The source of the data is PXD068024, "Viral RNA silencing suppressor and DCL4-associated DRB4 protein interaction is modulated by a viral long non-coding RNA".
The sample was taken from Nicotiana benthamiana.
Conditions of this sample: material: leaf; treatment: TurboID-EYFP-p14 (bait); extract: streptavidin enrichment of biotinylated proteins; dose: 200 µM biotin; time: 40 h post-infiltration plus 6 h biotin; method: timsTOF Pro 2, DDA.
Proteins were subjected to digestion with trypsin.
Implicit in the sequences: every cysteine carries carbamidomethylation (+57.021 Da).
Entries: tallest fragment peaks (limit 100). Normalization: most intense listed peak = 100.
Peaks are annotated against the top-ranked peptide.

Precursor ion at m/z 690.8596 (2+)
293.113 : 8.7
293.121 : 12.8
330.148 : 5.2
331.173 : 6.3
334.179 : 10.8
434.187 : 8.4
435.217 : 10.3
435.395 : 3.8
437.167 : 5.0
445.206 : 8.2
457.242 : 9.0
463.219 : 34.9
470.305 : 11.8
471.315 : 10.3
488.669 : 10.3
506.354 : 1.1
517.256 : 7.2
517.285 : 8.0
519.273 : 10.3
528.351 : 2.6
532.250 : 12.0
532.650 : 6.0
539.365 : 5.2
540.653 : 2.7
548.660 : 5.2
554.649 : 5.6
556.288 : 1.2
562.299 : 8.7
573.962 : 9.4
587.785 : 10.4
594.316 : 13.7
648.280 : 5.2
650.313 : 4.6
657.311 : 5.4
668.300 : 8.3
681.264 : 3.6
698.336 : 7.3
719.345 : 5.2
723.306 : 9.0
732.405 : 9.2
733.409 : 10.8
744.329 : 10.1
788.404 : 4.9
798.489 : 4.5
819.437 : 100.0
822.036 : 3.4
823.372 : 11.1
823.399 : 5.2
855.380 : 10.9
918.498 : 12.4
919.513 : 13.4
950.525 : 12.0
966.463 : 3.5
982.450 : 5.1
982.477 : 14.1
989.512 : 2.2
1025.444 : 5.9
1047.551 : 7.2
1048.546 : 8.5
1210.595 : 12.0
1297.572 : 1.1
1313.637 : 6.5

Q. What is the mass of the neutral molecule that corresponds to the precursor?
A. Neutral mass = 2 × (m/z − 1.00728) = 1379.705 Da.

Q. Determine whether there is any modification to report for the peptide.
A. The answer is no.

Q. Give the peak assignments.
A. 334.179 b3; 445.206 b4-H2O; 463.219 b4; 470.305 y4; 732.405 y6; 819.437 y7; 918.498 y8; 1047.551 y9; 1048.546 y9 13C; 1210.595 y10

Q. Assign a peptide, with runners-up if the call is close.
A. AVYEVSFDPVVR [confident, 99%]

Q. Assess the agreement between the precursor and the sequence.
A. That is an error of -2.8 ppm, since the calculated m/z is 690.8615.

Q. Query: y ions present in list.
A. y4, y6, y7, y8, y9 and y10.

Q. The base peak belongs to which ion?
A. m/z 819.437 is identified as y7, representing the last 7 residues (SFDPVVR), charge 1+.